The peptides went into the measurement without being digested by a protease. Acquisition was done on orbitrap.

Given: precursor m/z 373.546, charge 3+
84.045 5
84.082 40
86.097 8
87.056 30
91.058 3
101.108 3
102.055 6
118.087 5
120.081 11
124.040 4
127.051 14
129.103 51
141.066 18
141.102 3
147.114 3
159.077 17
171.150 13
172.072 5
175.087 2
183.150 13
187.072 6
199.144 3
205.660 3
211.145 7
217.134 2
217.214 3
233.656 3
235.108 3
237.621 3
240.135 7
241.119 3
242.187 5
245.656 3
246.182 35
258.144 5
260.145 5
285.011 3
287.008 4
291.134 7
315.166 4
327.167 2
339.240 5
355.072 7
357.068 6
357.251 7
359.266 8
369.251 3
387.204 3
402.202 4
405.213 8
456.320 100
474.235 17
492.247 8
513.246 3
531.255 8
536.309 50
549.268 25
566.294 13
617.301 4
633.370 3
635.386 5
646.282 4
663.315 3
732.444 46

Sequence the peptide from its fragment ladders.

The precursor m/z of 373.546 at charge 3+ translates to a neutral mass of 1117.616 Da.

y series, read from the C-terminus, beginning at water plus a proton (19.018):
y1 118.087: +99.069 = V
y2 246.182: +128.095 = K
y3 359.266: +113.084 = L/I
y4 456.320: +97.054 = P
From the last y ion to the intact peptide (MH+): 662.30 = unidentified residues

The b series goes from the N-terminus, and its starting value is a proton (1.007):
b2 258.144: +257.137 = perhaps E + K, or R + T (order unknown)
b3 405.213: +147.069 = F
b4 492.247: +87.034 = S
b5 549.268: +57.021 = G
b6 663.315: +114.047 = N

Putting the steps together: [257.137 Da]FSGNPLKV. This is not a full sequence. L = Leu or Ile.

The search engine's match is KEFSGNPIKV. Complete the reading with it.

257.137 = KE (calculated 257.138)
Its calculated mass is 1117.613 Da, and the precursor gives 1117.616.

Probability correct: 99%
Fragment ions: 118.087 = y1 +V, 246.182 = y2 +K, 359.266 = y3 +I, 456.320 = y4 +P, 258.144 = b2 +KE, 405.213 = b3 +F, 492.247 = b4 +S, 549.268 = b5 +G, 663.315 = b6 +N, 240.135 = b2-H2O, 241.119 = b2-NH3, 387.204 = b3-H2O, 474.235 = b4-H2O, 237.621 = b4-H2O^2, 531.255 = b5-H2O, 646.282 = b6-NH3, 101.108 = a1, 339.240 = internal-PIK, 84.045 = Imm-E-H2O, 84.082 = Imm-K-NH3, 86.097 = Imm-L/I, 87.056 = Imm-N, 102.055 = Imm-E, 120.081 = Imm-F